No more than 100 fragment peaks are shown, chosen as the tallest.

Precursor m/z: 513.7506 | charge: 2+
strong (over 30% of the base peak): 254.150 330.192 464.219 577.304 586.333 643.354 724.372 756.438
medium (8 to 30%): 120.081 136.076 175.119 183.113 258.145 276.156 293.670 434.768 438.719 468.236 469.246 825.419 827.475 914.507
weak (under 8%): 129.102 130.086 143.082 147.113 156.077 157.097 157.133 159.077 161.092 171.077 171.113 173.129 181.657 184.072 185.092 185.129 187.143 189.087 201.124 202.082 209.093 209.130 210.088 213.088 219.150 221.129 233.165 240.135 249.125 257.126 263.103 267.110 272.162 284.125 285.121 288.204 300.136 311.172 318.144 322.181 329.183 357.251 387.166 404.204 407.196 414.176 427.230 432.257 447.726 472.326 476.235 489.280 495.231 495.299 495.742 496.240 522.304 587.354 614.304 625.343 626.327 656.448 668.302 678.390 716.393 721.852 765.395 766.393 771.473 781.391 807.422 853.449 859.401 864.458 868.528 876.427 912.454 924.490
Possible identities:
#1 GGSTFLGMEK [99%]
PTMs: none
Theoretical neutral mass: 1025.4852 Da
Precursor error: +1.4 ppm
Share of listed intensity explained: 24%
Bond coverage: 8 of 9
Protein: ESX-1 secretion system protein EccCa1 (eccCa1, P9WNB3)
Organism: Mycobacterium tuberculosis
Neutral mass: 1025.487 Da
Residues whose order the peaks leave open: none
Peak labels: [(147.11, "y1 +K"), (276.16, "y2 +E"), (407.20, "y3 +M"), (464.22, "y4 +G"), (577.30, "y5 +L"), (724.37, "y6 +F"), (825.42, "y7 +T"), (912.45, "y8 +S"), (202.08, "b3 +GGS"), (129.10, "y1-18"), (130.09, "y1-17"), (258.15, "y2-18"), (404.20, "y7-18^2"), (447.73, "y8-18^2"), (476.24, "y9-18^2"), (184.07, "b3-18"), (285.12, "b4-18"), (120.08, "imm F")]
Another precursor seems to contribute: LSALGPGGLSR [z=2] - y1 175.12, b2 201.12, b3 272.16, y4 432.26, y5 489.28, y6 586.33, y7 643.35, y8 756.44, y9 827.48, y10 914.51

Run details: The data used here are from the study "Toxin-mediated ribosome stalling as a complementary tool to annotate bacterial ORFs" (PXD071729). Organism of origin: Mycobacterium tuberculosis H37Rv. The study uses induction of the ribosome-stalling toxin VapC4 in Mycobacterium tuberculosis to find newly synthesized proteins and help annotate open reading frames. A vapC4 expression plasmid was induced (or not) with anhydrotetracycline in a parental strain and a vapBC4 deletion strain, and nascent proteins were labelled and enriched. Digestion enzyme: trypsin. The instrument was Orbitrap Eclipse.